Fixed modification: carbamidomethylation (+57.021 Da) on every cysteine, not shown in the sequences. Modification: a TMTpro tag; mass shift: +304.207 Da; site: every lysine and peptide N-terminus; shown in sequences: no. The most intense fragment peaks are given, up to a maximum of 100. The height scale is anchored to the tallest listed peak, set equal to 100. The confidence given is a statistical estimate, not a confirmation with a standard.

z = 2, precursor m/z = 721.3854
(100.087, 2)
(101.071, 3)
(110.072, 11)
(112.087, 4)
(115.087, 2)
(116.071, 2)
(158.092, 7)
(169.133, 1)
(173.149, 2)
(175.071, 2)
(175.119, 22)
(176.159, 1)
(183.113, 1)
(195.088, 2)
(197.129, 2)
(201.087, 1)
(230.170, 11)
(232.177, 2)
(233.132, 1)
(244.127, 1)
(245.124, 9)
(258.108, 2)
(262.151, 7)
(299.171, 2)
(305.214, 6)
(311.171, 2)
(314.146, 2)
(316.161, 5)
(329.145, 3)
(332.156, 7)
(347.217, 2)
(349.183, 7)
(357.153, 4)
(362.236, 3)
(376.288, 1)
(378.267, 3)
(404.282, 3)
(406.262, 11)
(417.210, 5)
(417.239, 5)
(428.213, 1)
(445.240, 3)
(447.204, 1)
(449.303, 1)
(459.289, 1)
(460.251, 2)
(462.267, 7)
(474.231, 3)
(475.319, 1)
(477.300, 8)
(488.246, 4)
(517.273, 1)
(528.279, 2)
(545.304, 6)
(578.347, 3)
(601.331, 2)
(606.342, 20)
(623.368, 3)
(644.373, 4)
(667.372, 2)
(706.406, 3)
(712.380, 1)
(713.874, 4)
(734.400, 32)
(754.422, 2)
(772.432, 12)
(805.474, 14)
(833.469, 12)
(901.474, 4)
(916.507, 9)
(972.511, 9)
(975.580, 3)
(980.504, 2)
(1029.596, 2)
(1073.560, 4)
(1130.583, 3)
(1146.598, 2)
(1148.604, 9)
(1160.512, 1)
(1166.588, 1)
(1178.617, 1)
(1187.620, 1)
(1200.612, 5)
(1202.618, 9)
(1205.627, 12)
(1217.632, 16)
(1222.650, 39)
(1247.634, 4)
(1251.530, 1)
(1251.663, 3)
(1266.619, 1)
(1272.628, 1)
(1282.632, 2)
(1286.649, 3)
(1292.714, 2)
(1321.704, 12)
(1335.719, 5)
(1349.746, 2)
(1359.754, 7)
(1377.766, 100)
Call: TAEQVM[Oxidation]ISSR (0.99)
Molecular formula: C53[13C]7H105N15[15N]2O21S; Precursor error: -0.3 ppm; Matched intensity: 41%; Cleavages seen: 9 of 9; From protein: Flavin-containing monooxygenase 3 (FMO3, P31513); Organism: Homo sapiens; Residues whose order the peaks leave open: none
Ion assignments: 101.071 = Q immonium | 112.087 = R-NH3 immonium | 158.092 = y1-NH3 | 175.119 = y1 | 245.124 = y2-NH3 | 262.151 = y2 | 305.214 = cleaved tag | 329.145 = internal AEQ | 332.156 = y3-NH3 | 349.183 = y3 | 378.267 = a1 | 406.262 = b1 | 428.213 = internal AEQV | 445.240 = y4-NH3 | 449.303 = a2 | 459.289 = b2-H2O | 462.267 = y4 | 474.231 = y8-H2O 2+ | 477.300 = b2 | 545.304 = y5-CH4SO | 578.347 = a3 | 606.342 = b3 | 644.373 = y6-CH4SO | 706.406 = a4 | 712.380 = p-H2O 2+ | 734.400 = b4 | 772.432 = y7-CH4SO | 805.474 = a5 | 833.469 = b5 | 901.474 = y8-CH4SO | 916.507 = b6-CH4SO | 972.511 = y9-CH4SO | 980.504 = b6 | 1029.596 = b7-CH4SO

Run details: In terms of species, the sample is from Homo sapiens. Sample details: strain: HepaRG. Cleavage enzyme: trypsin.